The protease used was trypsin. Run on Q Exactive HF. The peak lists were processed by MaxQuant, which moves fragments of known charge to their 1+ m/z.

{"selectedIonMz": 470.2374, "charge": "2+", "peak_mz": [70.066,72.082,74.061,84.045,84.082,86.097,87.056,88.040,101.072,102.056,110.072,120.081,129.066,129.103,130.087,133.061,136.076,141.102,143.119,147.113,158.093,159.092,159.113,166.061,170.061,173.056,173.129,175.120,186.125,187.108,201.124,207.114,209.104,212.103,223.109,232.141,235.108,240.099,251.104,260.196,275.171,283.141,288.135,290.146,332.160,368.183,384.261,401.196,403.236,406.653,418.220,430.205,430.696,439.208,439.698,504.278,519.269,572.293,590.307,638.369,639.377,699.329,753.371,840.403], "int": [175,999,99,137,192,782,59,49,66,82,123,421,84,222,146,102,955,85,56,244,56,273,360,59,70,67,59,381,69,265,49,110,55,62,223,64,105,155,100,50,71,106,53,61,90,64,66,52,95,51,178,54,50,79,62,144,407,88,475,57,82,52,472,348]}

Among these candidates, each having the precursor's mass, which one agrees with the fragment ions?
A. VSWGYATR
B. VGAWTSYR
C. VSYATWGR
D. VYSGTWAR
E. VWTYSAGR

Choice C, VSYATWGR. Matching b and y ions: 5 for A, 2 for B, 8 for C, 3 for D and 3 for E.

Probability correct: 99%
Peak identities: 72.082 -> imm V, 74.061 -> imm T, 136.076 -> imm Y, 158.093 -> y(1)-NH3, 159.092 -> imm W, 159.113 -> a(2), 175.120 -> y(1), 187.108 -> b(2), 207.114 -> internal YA-CO, 223.109 -> internal SY-CO, 232.141 -> y(2), 235.108 -> internal YA, 251.104 -> internal SY, 288.135 -> internal TW, 332.160 -> b(3)-H2O, 368.183 -> y(6)-H2O(2+), 401.196 -> y(3)-NH3, 418.220 -> y(3), 519.269 -> y(4), 572.293 -> y(5)-H2O, 590.307 -> y(5), 753.371 -> y(6), 840.403 -> y(7)